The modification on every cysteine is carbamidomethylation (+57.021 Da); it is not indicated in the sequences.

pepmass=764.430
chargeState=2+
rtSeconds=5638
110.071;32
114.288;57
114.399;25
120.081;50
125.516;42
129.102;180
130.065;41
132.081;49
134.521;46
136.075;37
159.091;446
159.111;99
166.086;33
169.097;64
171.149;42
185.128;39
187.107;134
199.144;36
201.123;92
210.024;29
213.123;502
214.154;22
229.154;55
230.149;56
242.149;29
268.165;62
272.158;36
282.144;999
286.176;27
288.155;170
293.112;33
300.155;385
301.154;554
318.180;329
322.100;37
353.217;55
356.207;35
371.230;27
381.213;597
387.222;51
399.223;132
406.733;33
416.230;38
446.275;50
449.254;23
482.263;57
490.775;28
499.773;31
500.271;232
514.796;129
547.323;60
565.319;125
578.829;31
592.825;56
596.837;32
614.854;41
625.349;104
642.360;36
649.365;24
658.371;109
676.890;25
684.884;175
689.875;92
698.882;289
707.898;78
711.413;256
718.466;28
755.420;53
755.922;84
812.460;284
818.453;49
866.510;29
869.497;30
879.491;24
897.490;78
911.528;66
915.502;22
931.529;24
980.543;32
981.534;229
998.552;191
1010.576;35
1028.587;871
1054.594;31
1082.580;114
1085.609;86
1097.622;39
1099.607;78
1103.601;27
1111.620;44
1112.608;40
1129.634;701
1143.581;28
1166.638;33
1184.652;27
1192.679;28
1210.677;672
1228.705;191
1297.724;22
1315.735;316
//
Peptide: [Acetyl]-AVSVTPIRDTKWL
How sure: firm, 99%
PTMs: acetylation on the N-terminus
Backbone bonds with an ion: 12 of 12
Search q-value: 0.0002
Stretches of unproven order: none
Explained peaks: 282.144 is b3-H2O+ | 1028.587 is y8+ | 1129.634 is y9+ | 1210.677 is b11+ | 381.213 is b4-H2O+ | 213.123 is b2+ | 159.091 is W immonium | 300.155 is b3+ | 318.180 is y2+ | 1315.735 is y11+ | 698.882 is b12++ | 711.413 is int PIRDTK | 500.271 is b5+ | 981.534 is b9+ | 1228.705 is y10+ | 288.155 is int SVT | 187.107 is int VS | 399.223 is b4+ | 514.796 is y8++ | 565.319 is y9++ | 1082.580 is b10+ | 658.371 is y11++ | 159.111 is int VS-CO | 201.123 is int VT | 689.875 is b12-H2O++ | 755.922 is prec-NH3++ | 707.898 is y12++ | 169.097 is int VS-H2O | 268.165 is int VSV-H2O | 547.323 is y4+ | 482.263 is b5-H2O+ | 230.149 is int TK | 755.420 is prec-H2O++ | 387.222 is int VSVT | 446.275 is y3+ | 818.453 is y6+ | 1111.620 is y9-H2O+ | 614.854 is y10++ | 1112.608 is y9-NH3+ | 185.128 is a2+ | 416.230 is int TKW | 272.158 is a3+ | 1010.576 is y8-H2O+ | 596.837 is b11-H2O++ | 1054.594 is a10+ | 866.510 is b8+ | 371.230 is a4+ | 286.176 is int VSV | 649.365 is y11-H2O++ | 931.529 is y7+ | 1297.724 is y11-H2O+

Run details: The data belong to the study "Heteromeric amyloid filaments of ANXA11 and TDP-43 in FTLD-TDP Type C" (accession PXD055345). Source organism: Homo sapiens. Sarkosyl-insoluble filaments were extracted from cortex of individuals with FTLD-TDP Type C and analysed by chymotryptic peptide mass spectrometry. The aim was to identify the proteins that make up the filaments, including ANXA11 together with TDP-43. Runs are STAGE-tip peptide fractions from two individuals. Protein digestion was performed with chymotrypsin. Fragmentation by HCD; spectra measured on Q Exactive Plus.